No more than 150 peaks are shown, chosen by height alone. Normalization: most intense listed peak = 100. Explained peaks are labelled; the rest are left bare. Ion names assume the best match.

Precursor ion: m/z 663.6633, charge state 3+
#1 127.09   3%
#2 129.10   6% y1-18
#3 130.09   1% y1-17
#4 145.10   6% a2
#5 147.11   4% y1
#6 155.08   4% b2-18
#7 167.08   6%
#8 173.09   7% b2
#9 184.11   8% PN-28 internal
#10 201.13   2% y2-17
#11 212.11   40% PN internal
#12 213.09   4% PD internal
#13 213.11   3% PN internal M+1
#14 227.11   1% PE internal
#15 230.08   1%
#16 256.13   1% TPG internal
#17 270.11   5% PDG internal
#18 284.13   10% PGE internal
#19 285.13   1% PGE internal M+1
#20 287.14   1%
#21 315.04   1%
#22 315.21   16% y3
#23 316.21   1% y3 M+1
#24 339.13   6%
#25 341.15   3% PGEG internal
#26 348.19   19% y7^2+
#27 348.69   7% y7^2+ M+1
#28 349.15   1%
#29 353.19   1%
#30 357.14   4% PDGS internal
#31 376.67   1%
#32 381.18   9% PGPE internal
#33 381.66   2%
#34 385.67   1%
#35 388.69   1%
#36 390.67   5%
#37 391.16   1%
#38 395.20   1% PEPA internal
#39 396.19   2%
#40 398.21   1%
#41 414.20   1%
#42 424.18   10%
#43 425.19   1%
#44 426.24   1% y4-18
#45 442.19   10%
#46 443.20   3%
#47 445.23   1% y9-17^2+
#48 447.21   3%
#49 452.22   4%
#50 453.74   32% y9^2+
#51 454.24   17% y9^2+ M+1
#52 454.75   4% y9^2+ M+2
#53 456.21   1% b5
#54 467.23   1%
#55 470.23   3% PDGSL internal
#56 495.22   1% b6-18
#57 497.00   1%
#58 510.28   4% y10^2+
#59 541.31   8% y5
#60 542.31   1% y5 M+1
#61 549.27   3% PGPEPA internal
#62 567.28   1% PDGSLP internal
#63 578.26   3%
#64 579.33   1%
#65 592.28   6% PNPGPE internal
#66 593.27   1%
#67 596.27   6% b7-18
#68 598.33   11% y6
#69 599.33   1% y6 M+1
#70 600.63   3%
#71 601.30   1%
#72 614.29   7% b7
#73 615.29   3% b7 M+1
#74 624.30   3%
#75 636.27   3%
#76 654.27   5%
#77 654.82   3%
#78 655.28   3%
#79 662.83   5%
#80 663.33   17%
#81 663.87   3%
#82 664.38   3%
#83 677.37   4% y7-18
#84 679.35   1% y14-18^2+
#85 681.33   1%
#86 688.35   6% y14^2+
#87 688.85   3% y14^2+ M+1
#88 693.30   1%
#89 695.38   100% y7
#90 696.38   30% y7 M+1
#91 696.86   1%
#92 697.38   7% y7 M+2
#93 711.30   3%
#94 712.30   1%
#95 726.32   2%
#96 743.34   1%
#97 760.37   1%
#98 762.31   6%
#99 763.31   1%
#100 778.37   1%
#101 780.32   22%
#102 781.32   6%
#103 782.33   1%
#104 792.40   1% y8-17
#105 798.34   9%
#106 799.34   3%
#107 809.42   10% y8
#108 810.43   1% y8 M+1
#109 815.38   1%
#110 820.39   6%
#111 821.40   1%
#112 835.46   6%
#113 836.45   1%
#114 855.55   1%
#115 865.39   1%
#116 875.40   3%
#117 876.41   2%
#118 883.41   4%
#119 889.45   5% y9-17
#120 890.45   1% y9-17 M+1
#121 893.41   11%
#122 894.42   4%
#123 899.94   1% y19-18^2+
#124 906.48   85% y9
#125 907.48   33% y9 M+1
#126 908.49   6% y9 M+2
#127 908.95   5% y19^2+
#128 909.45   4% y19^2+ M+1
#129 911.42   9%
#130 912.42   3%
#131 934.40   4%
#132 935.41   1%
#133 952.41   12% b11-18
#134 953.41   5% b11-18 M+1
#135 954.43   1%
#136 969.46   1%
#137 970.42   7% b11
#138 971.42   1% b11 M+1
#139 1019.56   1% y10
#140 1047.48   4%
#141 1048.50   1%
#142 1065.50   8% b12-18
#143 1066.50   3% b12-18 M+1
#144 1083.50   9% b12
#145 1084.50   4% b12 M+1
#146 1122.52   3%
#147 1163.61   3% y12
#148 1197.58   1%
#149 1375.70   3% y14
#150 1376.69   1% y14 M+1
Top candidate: ATPGEGTPDGSLPNPGPEPAK
ID confidence: very strong
Lower-ranked matches: nothing close
Molecular formula: C85H133N23O32; Calculated monoisotopic mass: 1987.9487 Da; Precursor error: +9.7 ppm; Intensity explained: 71%; Bond coverage: 12 of 20

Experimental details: Sample: Homo sapiens. The fragmentation method was HCD.